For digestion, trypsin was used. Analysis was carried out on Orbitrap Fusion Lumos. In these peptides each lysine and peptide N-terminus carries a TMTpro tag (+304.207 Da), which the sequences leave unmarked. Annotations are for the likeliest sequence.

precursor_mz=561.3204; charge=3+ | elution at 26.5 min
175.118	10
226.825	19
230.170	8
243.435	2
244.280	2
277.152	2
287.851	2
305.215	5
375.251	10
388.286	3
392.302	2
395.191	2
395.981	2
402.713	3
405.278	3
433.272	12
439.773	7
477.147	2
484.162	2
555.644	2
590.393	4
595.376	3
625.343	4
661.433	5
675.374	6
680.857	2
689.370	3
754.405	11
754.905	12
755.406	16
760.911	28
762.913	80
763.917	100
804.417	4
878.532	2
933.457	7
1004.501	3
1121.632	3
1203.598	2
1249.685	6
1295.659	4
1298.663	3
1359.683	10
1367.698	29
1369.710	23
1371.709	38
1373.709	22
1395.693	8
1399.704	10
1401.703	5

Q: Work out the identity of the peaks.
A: 175.118 = y1 | 305.215 = cleaved tag | 375.251 = y4++ | 405.278 = a1 | 433.272 = b1 | 439.773 = y5++ | 555.644 = p-NH3+++ | 590.393 = y2-NH3 | 625.343 = y8++ | 661.433 = y3-NH3 | 675.374 = b3 | 804.417 = b4 | 878.532 = y5 | 933.457 = b5 | 1004.501 = b6 | 1121.632 = y7 | 1249.685 = y8

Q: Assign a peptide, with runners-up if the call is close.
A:
  QQNEEAAKR [very strong]

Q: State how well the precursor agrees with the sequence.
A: Calculated m/z 561.3208 implies an error of -0.6 ppm.